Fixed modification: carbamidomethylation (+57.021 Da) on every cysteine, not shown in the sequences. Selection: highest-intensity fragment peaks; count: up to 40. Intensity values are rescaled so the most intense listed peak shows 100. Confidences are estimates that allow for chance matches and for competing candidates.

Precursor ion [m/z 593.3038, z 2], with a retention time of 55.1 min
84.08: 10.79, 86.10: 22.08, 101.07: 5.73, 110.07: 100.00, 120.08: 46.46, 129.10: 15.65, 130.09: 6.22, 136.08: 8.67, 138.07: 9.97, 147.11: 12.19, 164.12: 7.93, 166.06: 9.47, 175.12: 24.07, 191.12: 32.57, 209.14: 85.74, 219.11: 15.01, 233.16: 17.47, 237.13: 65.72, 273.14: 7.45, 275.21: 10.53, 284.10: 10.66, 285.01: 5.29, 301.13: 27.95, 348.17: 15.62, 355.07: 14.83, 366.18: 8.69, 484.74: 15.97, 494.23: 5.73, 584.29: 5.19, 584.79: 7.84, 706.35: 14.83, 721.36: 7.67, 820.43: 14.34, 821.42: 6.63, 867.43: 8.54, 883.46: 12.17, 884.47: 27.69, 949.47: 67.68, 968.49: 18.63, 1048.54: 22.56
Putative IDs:
1. HVEVQVFGDR, probability 99%
Precursor mass error: -0.7 ppm | Matched intensity: 58% | Bonds covered: 6 of 9 | Order not fixed by the main ion series: Q5-V6, F7-D9
Fragment ions:
* 175.12 = y_1
* 494.23 = y_4
* 721.36 = y_6
* 820.43 = y_7
* 949.47 = y_8
* 1048.54 = y_9
* 237.13 = b_2
* 366.18 = b_3
* 348.17 = b_3-H2O
* 209.14 = a_2
* 584.29 = prec-H2O++
* 584.79 = prec-NH3++
* 101.07 = imm(Q)
* 110.07 = imm(H)
* 120.08 = imm(F)

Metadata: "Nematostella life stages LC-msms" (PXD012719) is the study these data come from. Sample: Nematostella vectensis. Cleavage enzyme: trypsin. Which instrument and fragmentation? Q Exactive and HCD.